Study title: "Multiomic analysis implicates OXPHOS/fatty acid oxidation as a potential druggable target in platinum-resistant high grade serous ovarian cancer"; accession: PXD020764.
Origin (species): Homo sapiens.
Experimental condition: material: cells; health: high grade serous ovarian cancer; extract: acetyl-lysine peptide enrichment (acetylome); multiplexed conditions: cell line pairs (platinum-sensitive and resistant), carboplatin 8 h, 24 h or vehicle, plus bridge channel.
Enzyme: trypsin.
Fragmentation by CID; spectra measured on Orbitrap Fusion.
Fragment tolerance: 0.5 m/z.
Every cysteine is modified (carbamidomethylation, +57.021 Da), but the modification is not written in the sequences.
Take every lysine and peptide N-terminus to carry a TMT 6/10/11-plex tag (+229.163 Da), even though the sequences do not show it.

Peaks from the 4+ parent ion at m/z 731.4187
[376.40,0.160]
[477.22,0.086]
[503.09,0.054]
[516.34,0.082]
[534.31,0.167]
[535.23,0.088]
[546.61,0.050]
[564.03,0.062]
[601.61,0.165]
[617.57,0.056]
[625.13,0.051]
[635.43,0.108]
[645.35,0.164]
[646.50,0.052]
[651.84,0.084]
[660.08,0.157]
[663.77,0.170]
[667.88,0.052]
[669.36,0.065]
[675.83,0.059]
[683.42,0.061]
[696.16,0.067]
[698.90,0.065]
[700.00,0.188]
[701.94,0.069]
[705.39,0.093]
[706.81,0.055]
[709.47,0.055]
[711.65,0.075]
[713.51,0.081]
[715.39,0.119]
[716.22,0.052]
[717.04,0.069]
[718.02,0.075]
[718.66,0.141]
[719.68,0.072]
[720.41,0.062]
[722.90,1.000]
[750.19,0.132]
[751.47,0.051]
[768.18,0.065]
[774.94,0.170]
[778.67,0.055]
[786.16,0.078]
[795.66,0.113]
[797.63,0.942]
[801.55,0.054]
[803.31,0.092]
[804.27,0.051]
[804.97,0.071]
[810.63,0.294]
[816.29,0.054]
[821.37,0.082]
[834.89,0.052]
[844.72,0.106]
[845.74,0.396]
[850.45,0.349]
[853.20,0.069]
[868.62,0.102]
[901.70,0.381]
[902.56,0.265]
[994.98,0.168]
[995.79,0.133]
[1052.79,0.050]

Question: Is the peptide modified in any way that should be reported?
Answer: No, nothing to report.

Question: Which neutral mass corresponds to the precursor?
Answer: The m/z less the proton mass (1.00728), all multiplied by 4, is 2921.646 Da.

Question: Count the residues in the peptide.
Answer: Residues: 22.

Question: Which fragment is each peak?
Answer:
376.40: y1
477.22: y2
516.34: y3-H2O
534.31: y3
635.43: y4
795.66: b12++
821.37: y6
850.45: b6-H2O
868.62: b6
901.70: b14++
994.98: b15++

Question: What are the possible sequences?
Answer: DLLLAIHPPNYIVLWNADTGTK (0.99)

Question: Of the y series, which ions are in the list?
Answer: y1, y2, y3, y4 and y6.

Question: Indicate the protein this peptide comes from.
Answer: WD repeat-containing protein 11 (WDR11, Q9BZH6), residues 130 to 151.

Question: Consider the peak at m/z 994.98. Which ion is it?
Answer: Ion b15++ is the peak at m/z 994.98: the first 15 residues (DLLLAIHPPNYIVLW), charge 2+.

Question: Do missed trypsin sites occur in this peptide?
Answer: It has none.